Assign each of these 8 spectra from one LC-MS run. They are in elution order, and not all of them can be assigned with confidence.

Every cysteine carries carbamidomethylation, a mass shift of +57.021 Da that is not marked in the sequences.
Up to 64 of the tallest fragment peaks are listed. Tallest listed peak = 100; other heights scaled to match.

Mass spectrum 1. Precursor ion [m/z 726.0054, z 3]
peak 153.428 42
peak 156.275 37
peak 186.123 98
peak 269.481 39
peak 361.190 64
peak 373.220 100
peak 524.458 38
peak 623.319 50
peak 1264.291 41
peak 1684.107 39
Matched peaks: 373.220 is y3, 623.319 is y5, 361.190 is b3, 186.123 is a2
Suggested sequence: NVFVNEPYQGQQM(+15.99)SYPTR isolated at M+2 (prob. 55%)

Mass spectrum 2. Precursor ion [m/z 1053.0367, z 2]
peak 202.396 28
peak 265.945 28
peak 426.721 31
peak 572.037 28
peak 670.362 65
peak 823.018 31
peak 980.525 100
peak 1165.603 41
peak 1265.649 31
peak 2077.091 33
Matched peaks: 670.362 is y6, 980.525 is y10, 1165.603 is y12
Suggested sequence: QGQNGAANVVNAPGGVPGLNNR isolated at M+1 (prob. 55%)

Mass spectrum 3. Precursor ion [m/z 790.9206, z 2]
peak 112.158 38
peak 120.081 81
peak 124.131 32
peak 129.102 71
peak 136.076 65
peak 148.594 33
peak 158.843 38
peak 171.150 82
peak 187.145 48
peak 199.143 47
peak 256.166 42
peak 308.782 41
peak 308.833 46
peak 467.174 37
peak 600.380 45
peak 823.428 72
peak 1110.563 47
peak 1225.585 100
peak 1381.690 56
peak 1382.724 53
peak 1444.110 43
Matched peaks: 823.428 is y7, 1110.563 is y10, 1225.585 is y11, 1381.690 is y13, 199.143 is b2, 256.166 is b3, 171.150 is a2, 136.076 is immonium Y
Suggested sequence: VVGVDSTVLDVTYGR isolated at M+1 (prob. 90%)
Calculated monoisotopic mass: 1578.8253 Da
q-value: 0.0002

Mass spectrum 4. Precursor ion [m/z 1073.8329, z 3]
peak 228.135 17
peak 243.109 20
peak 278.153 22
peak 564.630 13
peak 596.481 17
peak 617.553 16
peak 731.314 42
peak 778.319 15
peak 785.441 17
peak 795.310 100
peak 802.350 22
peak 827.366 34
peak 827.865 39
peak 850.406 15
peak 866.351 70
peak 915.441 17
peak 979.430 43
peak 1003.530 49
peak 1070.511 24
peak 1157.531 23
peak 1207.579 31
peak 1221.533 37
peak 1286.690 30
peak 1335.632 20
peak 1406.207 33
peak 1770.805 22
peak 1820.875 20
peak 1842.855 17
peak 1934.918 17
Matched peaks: 795.310 is y6, 866.351 is y7, 979.430 is y8, 1221.533 is y10, 1335.632 is y23++, 850.406 is b8, 731.314 is y6-CH4SO, 802.350 is y7-CH4SO, 915.441 is y8-CH4SO, 1157.531 is y10-CH4SO, 827.865 is b15-H2O++
Suggested sequence: VTNFSSDVKDAEN(+0.98)YTVLLNQLAPEM(+15.99)CSR isolated at M+1 (prob. 40%); alternatively VTNFSSDVKDAENYTVLLNQLAPEM(+15.99)CSR isolated at M+2 (prob. 10%); alternatively VTN(+0.98)FSSDVKDAENYTVLLNQLAPEM(+15.99)CSR isolated at M+1 (prob. 5%)
The extra dalton could be deamidation or an isotope peak.

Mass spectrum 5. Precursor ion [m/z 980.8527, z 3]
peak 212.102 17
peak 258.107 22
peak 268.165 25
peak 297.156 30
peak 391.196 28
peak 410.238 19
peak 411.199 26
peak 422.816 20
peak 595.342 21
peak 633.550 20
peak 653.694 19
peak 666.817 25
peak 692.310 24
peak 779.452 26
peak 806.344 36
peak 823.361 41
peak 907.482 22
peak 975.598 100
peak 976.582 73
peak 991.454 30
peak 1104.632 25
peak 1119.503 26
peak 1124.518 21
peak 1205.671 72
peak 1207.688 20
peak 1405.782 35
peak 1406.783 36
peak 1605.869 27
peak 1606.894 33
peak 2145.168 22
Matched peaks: 595.342 is y5, 779.452 is y7, 975.598 is y9, 1104.632 is y10, 1205.671 is y11, 1405.782 is y13, 823.361 is b7, 991.454 is b9, 1119.503 is b10, 666.817 is b12++, 692.310 is b6-NH3, 806.344 is b7-NH3, 212.102 is int(NP), 268.165 is int(PVA), 297.156 is int(PAQ), 411.199 is int(NPAQ), 1406.783 is y13 isotope
Suggested sequence: QHTNVENPAQNVSISLTEPVALTFSLK isolated at M+3 (prob. 90%)
Calculated monoisotopic mass: 2936.5244 Da
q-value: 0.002

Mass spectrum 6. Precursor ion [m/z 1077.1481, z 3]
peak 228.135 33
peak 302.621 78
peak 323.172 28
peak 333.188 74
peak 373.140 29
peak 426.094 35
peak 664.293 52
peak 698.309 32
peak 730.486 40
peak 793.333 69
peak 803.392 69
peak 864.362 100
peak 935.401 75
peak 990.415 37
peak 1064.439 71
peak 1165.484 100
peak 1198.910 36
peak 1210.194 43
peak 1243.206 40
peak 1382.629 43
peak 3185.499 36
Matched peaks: 333.188 is y3, 664.293 is y6, 793.333 is y7, 864.362 is y8, 935.401 is y9, 1064.439 is y10, 1165.484 is y11, 803.392 is b7
Suggested sequence: LGLDEQFPGVEEADGEYTLTEAAETDDGTR isolated at M+1 (prob. 90%)
Calculated monoisotopic mass: 3227.4266 Da
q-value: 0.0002

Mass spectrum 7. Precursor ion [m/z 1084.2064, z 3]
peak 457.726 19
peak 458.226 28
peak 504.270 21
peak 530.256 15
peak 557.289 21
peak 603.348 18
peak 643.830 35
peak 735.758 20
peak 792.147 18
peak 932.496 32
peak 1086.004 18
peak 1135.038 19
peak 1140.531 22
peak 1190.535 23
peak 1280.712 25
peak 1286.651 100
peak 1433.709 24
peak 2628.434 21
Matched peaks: 504.270 is y5, 603.348 is y6, 932.496 is y9, 1286.651 is y12, 643.830 is y12++, 1433.709 is y13, 458.226 is b5, 557.289 is b6, 530.256 is int(PTPYA)
Suggested sequence: VTGAEVPTPYAVGLENMSFPQEDTIVSQAAK isolated at M+1 (prob. 60%)

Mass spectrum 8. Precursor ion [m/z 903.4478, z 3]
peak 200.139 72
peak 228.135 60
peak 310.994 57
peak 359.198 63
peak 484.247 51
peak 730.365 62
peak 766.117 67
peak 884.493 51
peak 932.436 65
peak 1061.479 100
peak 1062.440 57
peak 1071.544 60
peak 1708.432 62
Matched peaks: 932.436 is y8, 1061.479 is y9, 228.135 is b2, 884.493 is b8, 200.139 is a2
Suggested sequence: NILQTSNLWFVESIESLEEDSPR isolated at M+2 (prob. 60%)

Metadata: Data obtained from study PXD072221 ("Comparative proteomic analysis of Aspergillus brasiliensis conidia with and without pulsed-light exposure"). The specimen is from Aspergillus brasiliensis CBS 101740. Sample conditions: strain: CBS 101740; material: conidia; treatment: pulsed light; dose: 1.24 J/cm2. Protease used: trypsin. Acquisition instrument: Q Exactive HF.